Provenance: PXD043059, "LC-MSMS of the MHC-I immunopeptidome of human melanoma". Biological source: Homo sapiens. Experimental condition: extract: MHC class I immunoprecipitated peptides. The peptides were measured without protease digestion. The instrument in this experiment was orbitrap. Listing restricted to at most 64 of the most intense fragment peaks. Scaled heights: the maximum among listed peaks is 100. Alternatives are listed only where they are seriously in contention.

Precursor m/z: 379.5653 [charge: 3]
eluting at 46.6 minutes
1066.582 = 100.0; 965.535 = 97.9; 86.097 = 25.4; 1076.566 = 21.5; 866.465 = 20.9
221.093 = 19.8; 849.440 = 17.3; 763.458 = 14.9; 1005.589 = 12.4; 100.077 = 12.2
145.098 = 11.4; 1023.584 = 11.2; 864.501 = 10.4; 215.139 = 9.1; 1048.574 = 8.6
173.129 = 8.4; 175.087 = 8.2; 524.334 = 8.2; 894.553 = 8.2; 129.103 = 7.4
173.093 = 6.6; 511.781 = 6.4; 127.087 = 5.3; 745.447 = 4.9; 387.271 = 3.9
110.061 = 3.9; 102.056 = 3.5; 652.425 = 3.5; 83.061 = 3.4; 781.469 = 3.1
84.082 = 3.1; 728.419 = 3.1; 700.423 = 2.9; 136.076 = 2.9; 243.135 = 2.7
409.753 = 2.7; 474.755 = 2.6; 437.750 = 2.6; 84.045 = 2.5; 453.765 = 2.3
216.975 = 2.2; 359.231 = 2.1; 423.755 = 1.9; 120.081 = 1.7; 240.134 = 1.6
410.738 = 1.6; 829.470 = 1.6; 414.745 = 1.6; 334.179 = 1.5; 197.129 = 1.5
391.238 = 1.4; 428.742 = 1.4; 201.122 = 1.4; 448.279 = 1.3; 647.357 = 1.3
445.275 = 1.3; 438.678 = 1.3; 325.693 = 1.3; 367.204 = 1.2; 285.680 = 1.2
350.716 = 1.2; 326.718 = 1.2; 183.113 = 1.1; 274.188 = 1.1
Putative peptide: LELEKHIRV (confidence 99%)
Elemental formula: C51H89N15O14
Monoisotopic mass: 1135.6713 Da
Matched intensity: 24%
Bonds covered: 7 of 8
Taxon: Homo sapiens
Peaks accounted for:
1066.582 = 100.0 unknown; 965.535 = 97.9 unknown; 86.097 = 25.4 immonium L/I; 1076.566 = 21.5 unknown; 866.465 = 20.9 unknown
221.093 = 19.8 unknown; 849.440 = 17.3 unknown; 763.458 = 14.9 y6-H2O; 1005.589 = 12.4 y8-H2O; 100.077 = 12.2 y1-H2O
145.098 = 11.4 unknown; 1023.584 = 11.2 y8; 864.501 = 10.4 unknown; 215.139 = 9.1 a2; 1048.574 = 8.6 unknown
173.129 = 8.4 unknown; 175.087 = 8.2 unknown; 524.334 = 8.2 y4; 894.553 = 8.2 y7; 129.103 = 7.4 unknown
173.093 = 6.6 unknown; 511.781 = 6.4 unknown; 127.087 = 5.3 unknown; 745.447 = 4.9 unknown; 387.271 = 3.9 y3
110.061 = 3.9 unknown; 102.056 = 3.5 immonium E; 652.425 = 3.5 y5; 83.061 = 3.4 unknown; 781.469 = 3.1 y6
84.082 = 3.1 immonium K-NH3; 728.419 = 3.1 unknown; 700.423 = 2.9 unknown; 136.076 = 2.9 unknown; 243.135 = 2.7 b2
409.753 = 2.7 unknown; 474.755 = 2.6 unknown; 437.750 = 2.6 unknown; 84.045 = 2.5 immonium E-H2O; 453.765 = 2.3 unknown
216.975 = 2.2 unknown; 359.231 = 2.1 unknown; 423.755 = 1.9 unknown; 120.081 = 1.7 unknown; 240.134 = 1.6 unknown
410.738 = 1.6 unknown; 829.470 = 1.6 unknown; 414.745 = 1.6 unknown; 334.179 = 1.5 unknown; 197.129 = 1.5 unknown
391.238 = 1.4 y6++; 428.742 = 1.4 unknown; 201.122 = 1.4 unknown; 448.279 = 1.3 unknown; 647.357 = 1.3 unknown
445.275 = 1.3 unknown; 438.678 = 1.3 unknown; 325.693 = 1.3 unknown; 367.204 = 1.2 unknown; 285.680 = 1.2 unknown
350.716 = 1.2 unknown; 326.718 = 1.2 y5++; 183.113 = 1.1 unknown; 274.188 = 1.1 y2